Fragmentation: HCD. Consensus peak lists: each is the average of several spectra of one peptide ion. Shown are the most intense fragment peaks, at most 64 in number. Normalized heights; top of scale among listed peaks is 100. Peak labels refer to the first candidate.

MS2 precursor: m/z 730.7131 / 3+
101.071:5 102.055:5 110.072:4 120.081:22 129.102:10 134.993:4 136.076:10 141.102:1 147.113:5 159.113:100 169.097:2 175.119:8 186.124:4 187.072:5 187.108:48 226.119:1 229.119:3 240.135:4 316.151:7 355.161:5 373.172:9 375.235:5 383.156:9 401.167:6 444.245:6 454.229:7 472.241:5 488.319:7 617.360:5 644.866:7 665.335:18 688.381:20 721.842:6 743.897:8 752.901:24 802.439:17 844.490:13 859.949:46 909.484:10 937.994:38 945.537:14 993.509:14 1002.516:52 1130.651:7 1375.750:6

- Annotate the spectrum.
  y1 +R at 175.119, y3 +SI at 375.235, y4 +I at 488.319, y5 +E at 617.360, y8 +GGL at 844.490, y9 +T at 945.537, y11 +GK at 1130.651, y13^2 +GT at 644.866, y14 +S at 1375.750, y14^2 at 688.381, y15^2 +E at 752.901, y16^2 +V at 802.439, y17^2 +D at 859.949, y18^2 +V at 909.484, y19^2 +G at 937.994, y20^2 +E at 1002.516, b2 +SV at 187.108, b3 +E at 316.151, b4 +G at 373.172, b5 +V at 472.241, y15-H2O^2 at 743.897, y20-H2O^2 at 993.509, b2-H2O at 169.097, b4-H2O at 355.161, b5-H2O at 454.229, b16-H2O^2 at 721.842, a2 at 159.113, a5 at 444.245, internal GK at 186.124, internal EG at 187.072, internal VE at 229.119, internal EGVD at 401.167, immonium E at 102.055

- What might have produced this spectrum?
  * SVEGVDVESGTGKTGGLEISIR [secure]